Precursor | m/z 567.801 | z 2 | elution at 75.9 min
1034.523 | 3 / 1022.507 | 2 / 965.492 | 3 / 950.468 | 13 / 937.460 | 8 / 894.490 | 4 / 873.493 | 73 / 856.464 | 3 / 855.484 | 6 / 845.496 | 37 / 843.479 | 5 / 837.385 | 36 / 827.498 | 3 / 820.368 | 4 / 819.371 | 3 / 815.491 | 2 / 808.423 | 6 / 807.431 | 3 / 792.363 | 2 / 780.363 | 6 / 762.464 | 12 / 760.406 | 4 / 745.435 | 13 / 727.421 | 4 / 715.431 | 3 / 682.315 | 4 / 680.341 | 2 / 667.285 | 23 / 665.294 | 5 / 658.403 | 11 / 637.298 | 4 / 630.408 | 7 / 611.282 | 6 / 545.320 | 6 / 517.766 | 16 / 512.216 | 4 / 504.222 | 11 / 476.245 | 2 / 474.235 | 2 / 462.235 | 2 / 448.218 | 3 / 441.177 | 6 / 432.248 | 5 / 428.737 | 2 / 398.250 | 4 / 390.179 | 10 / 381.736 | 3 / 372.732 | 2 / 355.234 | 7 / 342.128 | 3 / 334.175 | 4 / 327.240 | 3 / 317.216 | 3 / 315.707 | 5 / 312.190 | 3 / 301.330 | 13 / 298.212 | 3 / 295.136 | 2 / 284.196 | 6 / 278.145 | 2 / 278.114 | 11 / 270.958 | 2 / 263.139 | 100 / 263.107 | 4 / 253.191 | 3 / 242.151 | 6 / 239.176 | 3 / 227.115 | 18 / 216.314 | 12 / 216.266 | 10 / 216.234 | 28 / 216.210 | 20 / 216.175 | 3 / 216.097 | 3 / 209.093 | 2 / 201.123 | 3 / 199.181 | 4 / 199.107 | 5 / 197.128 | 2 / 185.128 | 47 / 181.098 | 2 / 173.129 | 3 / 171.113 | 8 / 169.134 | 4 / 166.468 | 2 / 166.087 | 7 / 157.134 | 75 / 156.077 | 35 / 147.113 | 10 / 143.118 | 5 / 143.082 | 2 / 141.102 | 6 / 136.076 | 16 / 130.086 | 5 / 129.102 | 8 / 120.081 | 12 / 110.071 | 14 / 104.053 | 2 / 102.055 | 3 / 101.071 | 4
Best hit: AIIGLYNYAH, probability 99%
Modifications: none
Elemental formula: C54H79N13O14
Share of listed intensity explained: 38%
Bond coverage: 8 of 9
Protein: Nck-associated protein 1 (Nckap1, P28660)
Taxon: Mus musculus
Observed mass: 1133.587 Da
Cleavage: one end was not made by the enzyme
Order not fixed by the main ion series: A1-I2
Identified fragments: 110.07 = imm. H, 136.08 = imm. Y, 156.08 = y1, 157.13 = a2, 185.13 = b2, 227.12 = y2, 284.20 = IIG internal, 298.21 = b3, 327.24 = a4, 334.18 = GLY internal, 355.23 = b4, 390.18 = y3, 441.18 = YNY internal, 448.22 = GLYN internal, 504.22 = y4, 512.22 = YNYA internal, 667.29 = y5, 727.42 = b7-18, 745.44 = b7, 780.36 = y6, 820.37 = y7-17, 837.39 = y7, 950.47 = y8

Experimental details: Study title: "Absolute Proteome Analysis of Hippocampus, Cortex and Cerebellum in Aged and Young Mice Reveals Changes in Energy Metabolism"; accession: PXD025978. The sample was sourced from Mus musculus. Recorded for this sample: strain: C57BL/10J; extract: SDS lysate, MED FASP LysC and trypsin digest. The proteins had been digested by trypsin. Acquisition: HCD on Q Exactive HF.